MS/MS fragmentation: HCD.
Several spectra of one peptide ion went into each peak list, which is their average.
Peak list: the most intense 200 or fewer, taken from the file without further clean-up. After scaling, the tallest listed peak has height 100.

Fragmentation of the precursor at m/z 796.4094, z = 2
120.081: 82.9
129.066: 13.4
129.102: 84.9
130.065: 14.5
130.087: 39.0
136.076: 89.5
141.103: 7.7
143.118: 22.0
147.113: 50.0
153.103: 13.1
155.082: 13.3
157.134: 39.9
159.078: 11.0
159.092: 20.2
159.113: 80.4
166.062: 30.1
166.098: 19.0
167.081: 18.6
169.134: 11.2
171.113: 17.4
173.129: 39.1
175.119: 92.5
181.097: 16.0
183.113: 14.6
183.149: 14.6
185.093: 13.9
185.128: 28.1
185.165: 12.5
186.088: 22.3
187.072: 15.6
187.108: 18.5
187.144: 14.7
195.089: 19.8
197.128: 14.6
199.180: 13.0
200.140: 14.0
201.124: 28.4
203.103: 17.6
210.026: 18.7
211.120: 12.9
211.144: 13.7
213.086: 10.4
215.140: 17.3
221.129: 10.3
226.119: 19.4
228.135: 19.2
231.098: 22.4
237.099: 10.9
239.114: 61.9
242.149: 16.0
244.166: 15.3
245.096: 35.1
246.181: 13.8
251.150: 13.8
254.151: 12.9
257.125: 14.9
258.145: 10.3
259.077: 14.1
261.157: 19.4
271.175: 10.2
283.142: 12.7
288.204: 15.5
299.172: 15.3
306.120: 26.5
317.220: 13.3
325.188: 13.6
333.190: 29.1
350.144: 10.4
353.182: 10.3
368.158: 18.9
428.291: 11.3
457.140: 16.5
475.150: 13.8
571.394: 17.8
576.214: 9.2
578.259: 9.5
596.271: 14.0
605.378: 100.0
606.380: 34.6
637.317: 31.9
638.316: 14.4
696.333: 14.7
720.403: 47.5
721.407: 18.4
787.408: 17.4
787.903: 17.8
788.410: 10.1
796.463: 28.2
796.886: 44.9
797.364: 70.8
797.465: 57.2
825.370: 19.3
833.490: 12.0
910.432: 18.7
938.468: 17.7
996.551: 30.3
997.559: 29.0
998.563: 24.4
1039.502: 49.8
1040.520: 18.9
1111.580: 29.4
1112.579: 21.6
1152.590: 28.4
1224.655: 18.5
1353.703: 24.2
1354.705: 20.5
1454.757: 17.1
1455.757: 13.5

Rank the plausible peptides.
#1 HTEIDYIN(+0.98)GFLLR [99%]

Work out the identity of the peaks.
175.12 [y1]; 288.20 [y2]; 605.38 [y5]; 720.40 [y6]; 833.49 [y7]; 996.55 [y8]; 1111.58 [y9]; 1224.66 [y10]; 1353.70 [y11]; 1454.76 [y12]; 239.11 [b2]; 368.16 [b3]; 596.27 [b5]; 271.18 [y2-NH3]; 350.14 [b3-H2O]; 578.26 [b5-H2O]; 211.12 [a2]; 787.41 [precursor-H2O 2+]; 120.08 [immonium F]; 136.08 [immonium Y]; 606.38 [y5 isotope]; 721.41 [y6 isotope]; 787.90 [precursor-H2O 2+ isotope]; 788.41 [precursor-H2O 2+ 2nd isotope]; 997.56 [y8 isotope]; 998.56 [y8 2nd isotope]; 1112.58 [y9 isotope]; 1354.71 [y11 isotope]; 1455.76 [y12 isotope]

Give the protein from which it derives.
2-dehydropantoate 2-reductase (panE, P0A9J4), residues 254 to 266.

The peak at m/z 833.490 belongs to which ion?
The ion y7 accounts for m/z 833.490: the last 7 residues (INGFLLR), charge 1+.